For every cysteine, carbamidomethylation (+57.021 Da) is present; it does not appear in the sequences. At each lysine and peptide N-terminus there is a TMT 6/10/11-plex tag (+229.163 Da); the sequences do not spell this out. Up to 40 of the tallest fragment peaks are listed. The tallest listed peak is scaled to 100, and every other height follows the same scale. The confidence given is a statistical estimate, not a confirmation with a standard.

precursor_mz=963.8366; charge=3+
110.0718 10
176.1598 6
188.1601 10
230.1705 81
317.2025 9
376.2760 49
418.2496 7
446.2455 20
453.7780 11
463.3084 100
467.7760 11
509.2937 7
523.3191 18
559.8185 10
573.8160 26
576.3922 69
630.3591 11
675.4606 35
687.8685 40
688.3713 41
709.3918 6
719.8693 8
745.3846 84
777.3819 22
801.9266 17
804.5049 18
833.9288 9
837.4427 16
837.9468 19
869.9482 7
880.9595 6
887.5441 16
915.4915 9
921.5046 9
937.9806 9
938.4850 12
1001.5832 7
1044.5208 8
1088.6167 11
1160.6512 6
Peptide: SEMKM[+15.9949]EIDDLASNM[+15.9949]EVISK (prob. 0.90) or SEM[+15.9949]KMEIDDLASNM[+15.9949]EVISK (prob. 0.05)
Localization is not certain.
Calculated mass: 2888.4790 Da | Mass error: +3.1 ppm | Backbone bonds with an ion: 11 of 18 | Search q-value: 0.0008 | Protein: Myosin-1 (Myh1, Q5SX40) | Location: 1229-1247 | Species: Mus musculus | Precursor neutral mass: 2888.488 Da
Annotated peaks (best match): 230.17 cleaved tag | 317.20 b1 | 376.28 y1 | 418.25 a2 | 446.25 b2 | 463.31 y2 | 467.78 b4 2+ | 576.39 y3 | 675.46 y4 | 719.87 b8 2+ | 777.38 b9 2+ | 804.50 y5 | 833.93 b10 2+ | 887.54 y6-CH4SO | 1001.58 y7-CH4SO | 1088.62 y8-CH4SO

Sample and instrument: Organism(s): Mus musculus. Conditions of this sample: strain: C57BL/6 background; material: tibialis anterior muscle; health: mixed: healthy and Duchenne muscular dystrophy models; time: 80 weeks of age; multiplexed genotypes: wild type, mdx, mdx52 (3 mice each); fraction: IEF fraction 29. Digestion was done with trypsin. MS2 spectra: HCD, acquired on Q Exactive.